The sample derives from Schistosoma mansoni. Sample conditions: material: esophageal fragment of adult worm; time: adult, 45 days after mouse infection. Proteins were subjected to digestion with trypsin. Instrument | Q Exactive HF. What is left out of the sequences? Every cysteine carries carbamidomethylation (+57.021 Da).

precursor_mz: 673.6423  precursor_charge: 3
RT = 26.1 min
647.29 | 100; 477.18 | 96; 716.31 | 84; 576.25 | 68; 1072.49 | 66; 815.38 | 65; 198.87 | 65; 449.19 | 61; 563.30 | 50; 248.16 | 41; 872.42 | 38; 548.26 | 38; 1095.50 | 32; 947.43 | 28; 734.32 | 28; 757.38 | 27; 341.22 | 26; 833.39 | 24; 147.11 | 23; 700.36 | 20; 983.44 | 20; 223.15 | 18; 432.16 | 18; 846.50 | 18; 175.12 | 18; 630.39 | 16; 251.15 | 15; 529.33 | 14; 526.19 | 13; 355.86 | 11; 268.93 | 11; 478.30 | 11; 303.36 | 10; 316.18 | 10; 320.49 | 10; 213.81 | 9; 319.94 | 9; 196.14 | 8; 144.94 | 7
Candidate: [-17.0265]-QNNHVASVNAEDGHSEVTK
Estimated confidence: very strong, 99%
Modified residues: cyclisation to pyroglutamate on the N-terminus
Theoretical neutral mass: 2017.9090 Da
Share of listed intensity explained: 71%
Annotation:
ion	m/z
y1	147.11
y2	248.16
a4	449.19
b4	477.18
a5	548.26
y5	563.30
b5	576.25
b6	647.29
y6	700.36
b7-18	716.31
b7	734.32
y7	757.38
b8-18	815.38
b8	833.39
y8	872.42
b9	947.43
y9-18	983.44
y10	1072.49